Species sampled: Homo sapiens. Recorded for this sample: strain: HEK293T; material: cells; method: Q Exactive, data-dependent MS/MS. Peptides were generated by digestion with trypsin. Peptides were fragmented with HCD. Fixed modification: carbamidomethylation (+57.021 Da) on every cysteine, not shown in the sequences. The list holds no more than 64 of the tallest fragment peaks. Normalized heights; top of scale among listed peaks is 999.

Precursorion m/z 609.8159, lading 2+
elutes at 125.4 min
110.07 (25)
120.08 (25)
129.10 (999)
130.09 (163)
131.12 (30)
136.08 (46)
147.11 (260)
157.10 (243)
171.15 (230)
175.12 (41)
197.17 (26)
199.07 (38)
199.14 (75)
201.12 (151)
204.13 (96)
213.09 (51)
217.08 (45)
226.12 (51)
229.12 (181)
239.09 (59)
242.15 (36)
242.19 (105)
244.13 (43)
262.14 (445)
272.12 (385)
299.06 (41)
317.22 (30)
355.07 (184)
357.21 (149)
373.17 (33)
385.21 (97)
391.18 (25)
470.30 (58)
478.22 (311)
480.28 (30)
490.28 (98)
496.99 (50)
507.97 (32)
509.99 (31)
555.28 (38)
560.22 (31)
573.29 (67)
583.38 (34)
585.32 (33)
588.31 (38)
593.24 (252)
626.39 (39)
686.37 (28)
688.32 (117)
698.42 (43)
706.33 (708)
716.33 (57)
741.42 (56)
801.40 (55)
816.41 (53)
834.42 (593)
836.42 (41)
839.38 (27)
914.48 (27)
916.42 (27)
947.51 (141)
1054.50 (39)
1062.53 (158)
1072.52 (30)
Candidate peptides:
- (+43.01)-LDIKLDSEDK - 0.99
Monoisotopic mass: 1217.6139 Da
Protein's organism: Homo sapiens
Order taken from the database: none
Assignments:
110.07 (25) "none"
120.08 (25) "none"
129.10 (999) "a1"
130.09 (163) "y1-NH3"
131.12 (30) "none"
136.08 (46) "none"
147.11 (260) "y1"
157.10 (243) "b1"
171.15 (230) "none"
175.12 (41) "none"
197.17 (26) "none"
199.07 (38) "internal-SE-H2O"
199.14 (75) "none"
201.12 (151) "internal-DI-CO"
204.13 (96) "none"
213.09 (51) "none"
217.08 (45) "internal-SE"
226.12 (51) "none"
229.12 (181) "internal-DI"
239.09 (59) "none"
242.15 (36) "none"
242.19 (105) "internal-IK"
244.13 (43) "a2"
262.14 (445) "y2"
272.12 (385) "b2"
299.06 (41) "none"
317.22 (30) "none"
355.07 (184) "none"
357.21 (149) "a3"
373.17 (33) "y3-H2O"
385.21 (97) "b3"
391.18 (25) "y3"
470.30 (58) "internal-DIKL"
478.22 (311) "y4"
480.28 (30) "none"
490.28 (98) "none"
496.99 (50) "none"
507.97 (32) "none"
509.99 (31) "none"
555.28 (38) "none"
560.22 (31) "none"
573.29 (67) "none"
583.38 (34) "none"
585.32 (33) "none"
588.31 (38) "none"
593.24 (252) "y5"
626.39 (39) "b5"
686.37 (28) "none"
688.32 (117) "y6-H2O"
698.42 (43) "none"
706.33 (708) "y6"
716.33 (57) "none"
741.42 (56) "b6"
801.40 (55) "none"
816.41 (53) "y7-H2O"
834.42 (593) "y7"
836.42 (41) "none"
839.38 (27) "none"
914.48 (27) "none"
916.42 (27) "none"
947.51 (141) "y8"
1054.50 (39) "b9-H2O"
1062.53 (158) "y9"
1072.52 (30) "b9"